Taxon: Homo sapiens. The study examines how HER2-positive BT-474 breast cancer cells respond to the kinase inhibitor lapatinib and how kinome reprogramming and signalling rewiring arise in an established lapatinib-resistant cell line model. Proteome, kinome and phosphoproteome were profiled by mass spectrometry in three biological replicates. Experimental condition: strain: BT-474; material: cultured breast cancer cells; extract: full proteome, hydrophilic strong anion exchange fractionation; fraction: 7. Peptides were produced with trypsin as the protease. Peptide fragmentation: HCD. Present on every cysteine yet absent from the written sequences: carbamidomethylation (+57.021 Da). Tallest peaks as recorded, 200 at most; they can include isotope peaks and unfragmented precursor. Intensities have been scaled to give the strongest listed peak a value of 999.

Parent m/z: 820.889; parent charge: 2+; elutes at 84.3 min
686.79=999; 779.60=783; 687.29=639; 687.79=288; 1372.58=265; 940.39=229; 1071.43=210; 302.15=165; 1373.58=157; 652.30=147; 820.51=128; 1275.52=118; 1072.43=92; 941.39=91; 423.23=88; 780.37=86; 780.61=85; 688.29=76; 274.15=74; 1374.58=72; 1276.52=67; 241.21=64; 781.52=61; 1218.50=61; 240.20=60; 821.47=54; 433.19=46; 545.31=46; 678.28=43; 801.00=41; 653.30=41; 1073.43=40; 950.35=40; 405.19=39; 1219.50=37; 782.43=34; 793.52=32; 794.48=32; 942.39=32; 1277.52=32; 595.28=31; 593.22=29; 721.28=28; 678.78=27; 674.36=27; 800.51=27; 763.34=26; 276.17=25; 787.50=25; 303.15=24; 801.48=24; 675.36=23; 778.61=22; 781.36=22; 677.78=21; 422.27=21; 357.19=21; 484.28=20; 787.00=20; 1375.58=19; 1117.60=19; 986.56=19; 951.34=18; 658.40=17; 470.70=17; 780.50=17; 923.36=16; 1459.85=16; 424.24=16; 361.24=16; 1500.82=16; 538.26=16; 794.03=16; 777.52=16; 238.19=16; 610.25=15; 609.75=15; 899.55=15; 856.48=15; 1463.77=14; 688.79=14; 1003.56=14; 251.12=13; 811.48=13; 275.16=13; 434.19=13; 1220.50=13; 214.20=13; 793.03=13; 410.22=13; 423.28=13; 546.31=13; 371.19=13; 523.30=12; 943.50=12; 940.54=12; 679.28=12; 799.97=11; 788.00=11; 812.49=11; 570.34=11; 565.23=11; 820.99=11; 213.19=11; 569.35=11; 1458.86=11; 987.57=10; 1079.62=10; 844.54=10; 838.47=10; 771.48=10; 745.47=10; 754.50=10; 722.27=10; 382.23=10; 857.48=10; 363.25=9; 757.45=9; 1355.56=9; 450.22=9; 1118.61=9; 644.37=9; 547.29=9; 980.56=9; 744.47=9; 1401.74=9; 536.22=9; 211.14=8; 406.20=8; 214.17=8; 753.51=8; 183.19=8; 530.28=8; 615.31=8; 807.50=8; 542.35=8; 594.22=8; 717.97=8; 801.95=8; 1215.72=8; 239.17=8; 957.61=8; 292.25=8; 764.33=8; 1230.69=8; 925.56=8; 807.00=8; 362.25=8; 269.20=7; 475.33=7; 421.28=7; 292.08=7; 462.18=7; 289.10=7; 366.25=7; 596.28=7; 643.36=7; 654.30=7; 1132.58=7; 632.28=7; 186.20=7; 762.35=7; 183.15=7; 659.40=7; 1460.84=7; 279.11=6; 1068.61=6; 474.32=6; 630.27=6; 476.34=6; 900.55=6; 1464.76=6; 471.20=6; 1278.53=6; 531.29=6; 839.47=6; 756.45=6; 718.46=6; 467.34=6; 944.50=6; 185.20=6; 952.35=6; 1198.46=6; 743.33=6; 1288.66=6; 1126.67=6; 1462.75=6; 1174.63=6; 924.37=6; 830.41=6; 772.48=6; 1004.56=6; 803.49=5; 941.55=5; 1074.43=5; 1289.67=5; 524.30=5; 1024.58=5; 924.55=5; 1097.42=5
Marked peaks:
276.17	y2+
423.23	y3+
538.26	y4+
595.28	y5+
652.30	y6+
780.37	y7+
940.39	y8+
470.70	y8++
1071.43	y9+
536.22	y9++
1218.50	y10+
609.75	y10++
1275.52	y11+
1372.58	y12+
686.79	y12++
743.33	y13++
762.35	y7-H2O+
763.34	y7-NH3+
923.36	y8-NH3+
462.18	y8-NH3++
1355.56	y12-NH3+
677.78	y12-H2O++
678.28	y12-NH3++
183.15	IP-CO internal
211.14	IP internal
251.12	FM-CO internal
279.11	FM internal
289.10	CQ internal
292.08	MC internal
302.15	PGF internal
433.19	PGFM internal
593.22	PGFMC internal
721.28	PGFMCQ internal
303.15	PGF internal isotope
424.24	y3+ isotope
434.19	PGFM internal isotope
471.20	y8++ isotope
594.22	PGFMC internal isotope
596.28	y5+ isotope
653.30	y6+ isotope
654.30	y6+ 2nd isotope
678.78	y12-NH3++ isotope
687.29	y12++ isotope
687.79	y12++ 2nd isotope
688.29	y12++ 3rd isotope
722.27	PGFMCQ internal isotope
781.36	y7+ isotope
924.37	y8-NH3+ isotope
941.39	y8+ isotope
942.39	y8+ 2nd isotope
1072.43	y9+ isotope
1073.43	y9+ 2nd isotope
1074.43	y9+ 3rd isotope
1219.50	y10+ isotope
1220.50	y10+ 2nd isotope
1276.52	y11+ isotope
1277.52	y11+ 2nd isotope
1373.58	y12+ isotope
1374.58	y12+ 2nd isotope
1375.58	y12+ 3rd isotope
Proposed sequence: [Acetyl]-IIPGFMCQGGDFTR 90%
Elemental formula: C72H109N19O21S2 | Monoisotopic mass: 1639.7487 Da | Matched intensity: 61% | Bond coverage: 12 of 13 | Order taken from the database: T13-R14